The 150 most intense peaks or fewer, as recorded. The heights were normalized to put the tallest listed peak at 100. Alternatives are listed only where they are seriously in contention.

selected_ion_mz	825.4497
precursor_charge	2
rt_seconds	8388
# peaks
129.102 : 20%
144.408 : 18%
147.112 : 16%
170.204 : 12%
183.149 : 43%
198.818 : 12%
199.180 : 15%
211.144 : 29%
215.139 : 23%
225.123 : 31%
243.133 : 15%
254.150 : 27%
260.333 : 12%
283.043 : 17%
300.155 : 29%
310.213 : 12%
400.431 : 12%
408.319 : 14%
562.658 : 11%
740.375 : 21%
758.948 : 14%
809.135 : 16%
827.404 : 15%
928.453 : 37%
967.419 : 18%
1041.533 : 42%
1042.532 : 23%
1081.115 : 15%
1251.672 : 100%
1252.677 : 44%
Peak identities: [(740.375, "y6"), (827.404, "y7 +S"), (928.453, "y8 +T"), (1041.533, "y9 +I"), (1251.672, "y11 +PI"), (243.133, "b2 +EL"), (300.155, "b3 +G"), (225.123, "b2-18"), (215.139, "a2"), (183.149, "internal PI-28"), (211.144, "internal PI"), (254.150, "internal GVP"), (310.213, "internal VPI"), (1042.532, "y9+i"), (1252.677, "y11+i")]
Candidate sequences:
#1 ELGVPIITSPSFFSR (99%)
Modified residues: none; Mass error: +1.4 ppm; Matched intensity: 69%; Bond coverage: 7 of 14; Measured neutral mass: 1648.885 Da

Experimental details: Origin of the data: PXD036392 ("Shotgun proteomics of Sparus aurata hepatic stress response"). Species: Sparus aurata. The sample: material: liver; trial: hypoxia; time: 48 h. Protein digestion was performed with trypsin. Spectrometer: Q Exactive.